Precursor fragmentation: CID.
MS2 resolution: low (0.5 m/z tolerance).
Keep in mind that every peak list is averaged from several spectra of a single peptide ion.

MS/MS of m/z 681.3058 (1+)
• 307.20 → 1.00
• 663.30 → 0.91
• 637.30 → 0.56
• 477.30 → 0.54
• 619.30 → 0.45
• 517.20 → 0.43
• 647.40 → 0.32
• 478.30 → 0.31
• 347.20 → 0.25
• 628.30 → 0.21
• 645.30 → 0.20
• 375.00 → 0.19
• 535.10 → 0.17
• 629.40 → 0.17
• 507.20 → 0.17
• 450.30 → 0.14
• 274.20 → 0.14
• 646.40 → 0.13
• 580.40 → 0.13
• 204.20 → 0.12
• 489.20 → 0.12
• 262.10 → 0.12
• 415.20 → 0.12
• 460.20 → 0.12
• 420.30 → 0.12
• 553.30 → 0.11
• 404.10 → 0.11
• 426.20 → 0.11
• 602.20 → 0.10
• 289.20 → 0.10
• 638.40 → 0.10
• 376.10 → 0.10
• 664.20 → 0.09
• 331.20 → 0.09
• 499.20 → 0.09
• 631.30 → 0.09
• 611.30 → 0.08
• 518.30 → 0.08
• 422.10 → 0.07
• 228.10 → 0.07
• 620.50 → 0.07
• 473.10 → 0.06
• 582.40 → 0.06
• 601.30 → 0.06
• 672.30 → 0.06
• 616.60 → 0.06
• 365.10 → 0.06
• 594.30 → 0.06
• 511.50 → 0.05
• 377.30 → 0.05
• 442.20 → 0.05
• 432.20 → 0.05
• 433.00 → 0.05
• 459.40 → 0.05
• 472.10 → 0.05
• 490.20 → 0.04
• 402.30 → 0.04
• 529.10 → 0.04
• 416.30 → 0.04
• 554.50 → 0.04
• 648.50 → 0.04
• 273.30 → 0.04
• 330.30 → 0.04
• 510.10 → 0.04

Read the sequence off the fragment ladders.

Precursor (1+) at m/z 681.3058: neutral mass 680.299 Da.

y ions read from the C-terminal end; the starting point is water plus a proton (19.018):
y2 204.20: +185.18 = a gap (could be A + N, or G + K/Q, in either order)
y3 307.20: +103.00 = C
y4 420.30: +113.10 = L/I
y5 477.30: +57.00 = G
y6 580.40: +103.10 = C
From the final y ion to the whole peptide (MH+): 100.91 = T

That gives TCGLC[gap 185.18]; these steps do not settle the rest. Leu and Ile weigh the same, so both are written L.

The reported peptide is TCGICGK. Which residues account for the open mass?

- GK: calculated 185.116, observed 185.18
Calculated mass 680.299 Da; observed 680.299 Da.

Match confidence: 99%
Peak labels:
204.20  y2
307.20  y3
420.30  y4
477.30  y5
580.40  y6
262.10  b3
289.20  y3-H2O
460.20  b5-H2O
517.20  b6-H2O
347.20  a4
663.30  parent-H2O
518.30  b6-H2O isotope